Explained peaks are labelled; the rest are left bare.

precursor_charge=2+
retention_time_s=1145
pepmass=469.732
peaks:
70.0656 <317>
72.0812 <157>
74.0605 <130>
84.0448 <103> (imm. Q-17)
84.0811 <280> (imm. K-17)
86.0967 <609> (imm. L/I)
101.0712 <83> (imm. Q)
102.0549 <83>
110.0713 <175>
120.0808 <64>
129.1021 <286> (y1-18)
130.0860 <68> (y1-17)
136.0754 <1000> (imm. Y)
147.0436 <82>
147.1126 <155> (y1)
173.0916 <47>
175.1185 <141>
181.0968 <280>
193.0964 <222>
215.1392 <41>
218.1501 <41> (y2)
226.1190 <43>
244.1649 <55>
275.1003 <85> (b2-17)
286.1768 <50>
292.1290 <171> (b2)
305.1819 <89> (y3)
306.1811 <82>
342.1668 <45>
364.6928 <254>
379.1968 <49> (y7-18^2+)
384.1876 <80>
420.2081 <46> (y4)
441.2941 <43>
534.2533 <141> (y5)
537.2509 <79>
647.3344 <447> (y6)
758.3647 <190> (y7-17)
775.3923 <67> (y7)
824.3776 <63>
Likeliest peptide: YQLNDSAK (0.99)
Molecular formula: C40H63N11O15 | Calculated monoisotopic mass: 937.4505 Da | Intensity explained: 61% | Bond coverage: 7 of 7 | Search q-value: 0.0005 | Neutral mass: 937.449 Da | Specificity: one end was not made by the enzyme | Residues whose order the peaks leave open: none

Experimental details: This sample is of Homo sapiens origin. Experimental condition: material: frontal cortex; clinical group: normal. enzyme=trypsin. MS/MS on Q Exactive HF, fragmentation by HCD.